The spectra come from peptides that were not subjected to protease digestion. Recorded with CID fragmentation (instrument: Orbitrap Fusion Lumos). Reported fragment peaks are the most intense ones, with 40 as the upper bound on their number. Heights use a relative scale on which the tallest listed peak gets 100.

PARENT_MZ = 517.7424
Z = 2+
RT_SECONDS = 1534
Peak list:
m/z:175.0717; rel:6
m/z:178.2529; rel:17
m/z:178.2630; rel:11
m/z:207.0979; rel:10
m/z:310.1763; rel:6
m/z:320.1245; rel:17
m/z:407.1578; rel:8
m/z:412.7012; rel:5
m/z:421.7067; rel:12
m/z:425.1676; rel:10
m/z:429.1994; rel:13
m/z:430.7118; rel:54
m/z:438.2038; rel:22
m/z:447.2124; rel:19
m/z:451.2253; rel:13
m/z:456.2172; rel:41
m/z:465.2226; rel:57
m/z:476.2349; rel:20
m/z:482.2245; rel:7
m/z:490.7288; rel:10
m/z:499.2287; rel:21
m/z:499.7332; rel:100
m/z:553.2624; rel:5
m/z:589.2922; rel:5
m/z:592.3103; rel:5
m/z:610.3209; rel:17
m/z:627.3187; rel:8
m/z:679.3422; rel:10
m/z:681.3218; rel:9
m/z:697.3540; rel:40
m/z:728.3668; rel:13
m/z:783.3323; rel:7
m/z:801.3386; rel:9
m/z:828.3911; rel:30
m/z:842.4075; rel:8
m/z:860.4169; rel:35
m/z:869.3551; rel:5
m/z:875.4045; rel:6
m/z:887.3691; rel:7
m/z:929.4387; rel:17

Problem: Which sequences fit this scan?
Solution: SSYSKQFTS
Probability correct: 99%

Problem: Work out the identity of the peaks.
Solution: 465.2226 is b8++; 430.7118 is y7++; 456.2172 is b8-H2O++; 697.3540 is y6+; 860.4169 is y7+; 828.3911 is b7+; 929.4387 is b8+; 610.3209 is y5+; 320.1245 is b3-H2O+; 421.7067 is y7-H2O++; 425.1676 is b4+; 679.3422 is y6-H2O+; 207.0979 is y2+; 681.3218 is b6+; 407.1578 is b4-H2O+; 842.4075 is y7-H2O+; 482.2245 is y4+; 175.0717 is b2+; 553.2624 is b5+; 592.3103 is y5-H2O+

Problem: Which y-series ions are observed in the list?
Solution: y2, y4, y5, y6 and y7.

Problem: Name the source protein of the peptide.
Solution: Fibrinogen alpha chain (FGA, P02671), residues 577 to 585.

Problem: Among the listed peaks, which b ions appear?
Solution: b2, b4, b5, b6, b7 and b8.

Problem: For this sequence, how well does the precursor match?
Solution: The m/z should be 517.7431 in theory, so the error is -1.3 ppm.